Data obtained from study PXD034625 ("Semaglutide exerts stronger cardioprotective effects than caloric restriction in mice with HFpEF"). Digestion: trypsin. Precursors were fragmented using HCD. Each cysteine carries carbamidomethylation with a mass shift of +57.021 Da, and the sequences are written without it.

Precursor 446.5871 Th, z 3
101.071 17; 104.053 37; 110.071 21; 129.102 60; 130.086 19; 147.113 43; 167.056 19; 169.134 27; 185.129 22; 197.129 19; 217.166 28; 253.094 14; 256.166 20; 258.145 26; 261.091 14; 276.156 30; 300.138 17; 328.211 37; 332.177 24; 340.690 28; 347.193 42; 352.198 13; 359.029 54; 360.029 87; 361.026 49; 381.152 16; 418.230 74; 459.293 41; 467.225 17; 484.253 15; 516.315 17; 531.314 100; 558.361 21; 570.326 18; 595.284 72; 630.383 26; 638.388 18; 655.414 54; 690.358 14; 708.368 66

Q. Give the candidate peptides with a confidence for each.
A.
1. TLHDQLVLAAEK (high, 99%)

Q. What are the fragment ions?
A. 147.11 is y1, 276.16 is y2, 347.19 is y3, 418.23 is y4, 531.31 is y5, 630.38 is y6, 352.20 is b3, 467.23 is b4, 595.28 is b5, 708.37 is b6, 129.10 is y1-H2O, 130.09 is y1-NH3, 258.15 is y2-H2O, 197.13 is b2-H2O, 690.36 is b6-H2O, 185.13 is LA internal, 253.09 is HD internal, 256.17 is LAA internal, 381.15 is HDQ internal, 101.07 is Imm-Q, 110.07 is Imm-H

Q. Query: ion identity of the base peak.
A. That peak, m/z 531.314, is y5: the last 5 residues (LAAEK), charge 1+.

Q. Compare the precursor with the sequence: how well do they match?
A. Calc. m/z 446.5856, error +3.3 ppm.